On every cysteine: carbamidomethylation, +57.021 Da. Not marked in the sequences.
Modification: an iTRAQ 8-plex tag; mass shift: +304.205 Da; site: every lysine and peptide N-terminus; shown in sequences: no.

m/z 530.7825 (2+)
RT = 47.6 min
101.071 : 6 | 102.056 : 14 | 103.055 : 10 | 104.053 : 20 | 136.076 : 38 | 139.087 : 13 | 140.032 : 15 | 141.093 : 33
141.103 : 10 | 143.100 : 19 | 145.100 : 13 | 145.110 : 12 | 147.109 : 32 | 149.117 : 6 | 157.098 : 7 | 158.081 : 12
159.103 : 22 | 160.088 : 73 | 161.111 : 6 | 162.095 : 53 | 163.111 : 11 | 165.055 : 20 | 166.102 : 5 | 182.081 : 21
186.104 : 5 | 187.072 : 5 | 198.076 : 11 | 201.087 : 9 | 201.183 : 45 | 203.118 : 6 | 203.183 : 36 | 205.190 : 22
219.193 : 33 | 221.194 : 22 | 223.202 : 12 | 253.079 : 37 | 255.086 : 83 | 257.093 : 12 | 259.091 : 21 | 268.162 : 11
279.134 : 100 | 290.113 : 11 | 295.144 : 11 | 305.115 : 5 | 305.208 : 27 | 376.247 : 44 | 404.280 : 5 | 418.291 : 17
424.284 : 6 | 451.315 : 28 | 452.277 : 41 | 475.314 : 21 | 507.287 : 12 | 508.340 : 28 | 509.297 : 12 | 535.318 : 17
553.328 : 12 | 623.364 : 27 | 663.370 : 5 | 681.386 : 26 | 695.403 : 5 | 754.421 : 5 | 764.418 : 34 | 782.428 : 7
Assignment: ASFATPY - very likely, 90%
Explained intensity: 20% | Bonds covered: 4 of 6 | Species: Homo sapiens | Order not shown by the fragments: S2-A4
Explained peaks:
279.134,y2+
376.247,b1+
136.076,imm(Y)
764.418,b5-H2O+
681.386,b4+
182.081,y1+
782.428,b5+
663.370,b4-H2O+

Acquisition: The analysed material came from Homo sapiens. Conditions of this sample: material: uterosacral ligament connective tissue. Protein digestion was performed with trypsin. Analysis was carried out on Q Exactive.